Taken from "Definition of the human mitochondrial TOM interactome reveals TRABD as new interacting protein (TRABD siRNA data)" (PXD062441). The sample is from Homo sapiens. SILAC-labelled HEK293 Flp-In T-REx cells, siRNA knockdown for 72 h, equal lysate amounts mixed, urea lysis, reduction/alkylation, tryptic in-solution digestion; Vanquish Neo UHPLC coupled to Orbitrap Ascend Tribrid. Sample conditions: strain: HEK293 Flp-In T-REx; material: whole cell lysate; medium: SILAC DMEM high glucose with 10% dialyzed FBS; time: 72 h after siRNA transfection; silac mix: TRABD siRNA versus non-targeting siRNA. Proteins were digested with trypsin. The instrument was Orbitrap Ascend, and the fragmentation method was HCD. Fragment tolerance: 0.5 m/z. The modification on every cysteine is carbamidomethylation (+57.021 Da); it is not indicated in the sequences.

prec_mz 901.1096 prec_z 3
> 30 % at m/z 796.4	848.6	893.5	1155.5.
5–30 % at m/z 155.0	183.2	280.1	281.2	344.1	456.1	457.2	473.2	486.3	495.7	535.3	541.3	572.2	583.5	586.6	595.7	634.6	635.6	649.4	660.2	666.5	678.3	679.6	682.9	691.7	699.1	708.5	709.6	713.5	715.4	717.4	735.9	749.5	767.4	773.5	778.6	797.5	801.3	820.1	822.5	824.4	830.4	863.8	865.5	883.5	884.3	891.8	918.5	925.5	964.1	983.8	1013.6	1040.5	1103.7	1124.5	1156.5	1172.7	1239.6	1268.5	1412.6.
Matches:
1) LGQHVVGMAPLSVGSLDDEPGGEAETK(+8) (prob. 99%)
Modified residues: a heavy SILAC label on K27 | Monoisotopic mass: 2700.3156 Da | Precursor error: -3.2 ppm | Intensity explained: 45% | Bonds covered: 15 of 26 | Source protein: Elongation factor Ts, mitochondrial (TSFM, P43897) | Residues: 256-282 | Organism: Homo sapiens
Peak identities: 155.0 (y1), 456.1 (y4), 535.3 (b5), 634.6 (b6), 678.3 (y13^2), 708.5 (b15-H2O^2), 717.4 (b15^2), 796.4 (y8), 797.5 (y8 iso1), 822.5 (b8), 863.8 (y26^3), 865.5 (a9), 893.5 (b9), 925.5 (y9), 1040.5 (y10), 1103.7 (b11), 1155.5 (y11), 1156.5 (y11 iso1), 1172.7 (b12-H2O), 1268.5 (y12), 1412.6 (y14)